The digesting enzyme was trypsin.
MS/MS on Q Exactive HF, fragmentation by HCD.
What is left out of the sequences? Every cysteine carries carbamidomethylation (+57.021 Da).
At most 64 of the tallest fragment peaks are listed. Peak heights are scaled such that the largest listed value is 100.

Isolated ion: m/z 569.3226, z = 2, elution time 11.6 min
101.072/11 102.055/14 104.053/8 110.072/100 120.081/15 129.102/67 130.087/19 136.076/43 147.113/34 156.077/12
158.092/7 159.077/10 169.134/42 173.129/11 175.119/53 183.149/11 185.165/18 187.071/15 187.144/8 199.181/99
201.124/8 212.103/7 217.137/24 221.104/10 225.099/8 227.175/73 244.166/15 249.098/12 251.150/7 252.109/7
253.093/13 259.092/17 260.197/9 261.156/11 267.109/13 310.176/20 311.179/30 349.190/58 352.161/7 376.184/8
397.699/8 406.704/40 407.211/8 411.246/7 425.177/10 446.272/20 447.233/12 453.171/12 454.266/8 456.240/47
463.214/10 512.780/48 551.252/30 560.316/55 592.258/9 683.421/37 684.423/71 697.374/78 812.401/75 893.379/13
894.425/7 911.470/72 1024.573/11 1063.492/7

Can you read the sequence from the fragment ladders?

The precursor has m/z 569.3226 and charge 2+, which gives a neutral mass of 1136.631 Da.

y ions, from the C-terminus, starting at water plus a proton (19.018):
y1 175.119: +156.101 = R
y ion 446.272: +271.153 = residues not identified by this step
y ion 560.316: +114.044 = N
y ion 697.374: +137.058 = H
y ion 812.401: +115.027 = D
y ion 911.470: +99.069 = V
Intact peptide (MH+) less the final y ion: 226.17 = maybe L/I + L/I

Putting the steps together: <gap 226.17>VDHN<gap 271.153>R. This is not a full sequence.

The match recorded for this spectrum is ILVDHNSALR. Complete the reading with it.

Gap 226.17 -> IL (226.168)
Gap 271.153 -> SAL (271.153)
Peptide mass: 1136.630 Da (calculated).

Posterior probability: 99%
Explained peaks: 110.07 [imm. H], 158.09 [y1-NH3], 159.08 [internal SA], 175.12 [y1], 199.18 [a2], 225.10 [internal DH-CO], 227.18 [b2], 252.11 [internal HN], 253.09 [internal DH], 349.19 [y6 2+], 352.16 [internal VDH], 397.70 [y7-H2O 2+], 406.70 [y7 2+], 446.27 [y4], 447.23 [y8-H2O 2+], 456.24 [y8 2+], 512.78 [y9 2+], 560.32 [y5], 697.37 [y6], 812.40 [y7], 911.47 [y8]